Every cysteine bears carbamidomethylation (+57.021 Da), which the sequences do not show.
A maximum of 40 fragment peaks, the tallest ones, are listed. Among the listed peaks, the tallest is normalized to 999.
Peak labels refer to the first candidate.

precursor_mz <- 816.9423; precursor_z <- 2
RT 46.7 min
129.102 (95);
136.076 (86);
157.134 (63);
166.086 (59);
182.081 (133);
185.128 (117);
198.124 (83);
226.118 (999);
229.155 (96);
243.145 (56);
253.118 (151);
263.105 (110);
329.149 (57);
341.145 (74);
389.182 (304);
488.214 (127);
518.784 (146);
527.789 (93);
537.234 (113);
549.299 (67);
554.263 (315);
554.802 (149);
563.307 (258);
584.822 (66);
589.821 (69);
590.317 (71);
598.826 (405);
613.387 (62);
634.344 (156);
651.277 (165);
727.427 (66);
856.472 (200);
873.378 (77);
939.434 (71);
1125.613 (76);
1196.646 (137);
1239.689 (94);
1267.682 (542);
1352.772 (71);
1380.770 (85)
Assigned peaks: 182.08 y1, 253.12 y2, 613.39 b5, 727.43 b6, 856.47 b7, 527.79 b9(2+), 1125.61 b10, 563.31 b10(2+), 1196.65 b11, 598.83 b11(2+), 1267.68 b12, 634.34 b12(2+), 1380.77 b13, 518.78 b9-18(2+), 589.82 b11-18(2+), 590.32 b11-17(2+), 1239.69 a12, 1352.77 a13, 157.13 internal AI-28, 185.13 internal AI, 341.15 internal NEP, 136.08 imm Y
Peptide: VMRIINEPTAAAIAY
Confidence: 99%
Monoisotopic mass: 1631.8705 Da
Error: -0.3 ppm
Matched intensity: 51%
Bond coverage: 9 of 14
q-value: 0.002
Species: Homo sapiens
Termini: one end was not made by the enzyme
Residues the ladder does not order: V1-I5, P8-T9

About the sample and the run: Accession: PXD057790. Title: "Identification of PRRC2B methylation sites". Organism of origin: Homo sapiens. Conditions of this sample: strain: HEK 293T; extract: chymotrypsin digest. The protease here was chymotrypsin. Instrument and fragmentation method: Q Exactive, HCD.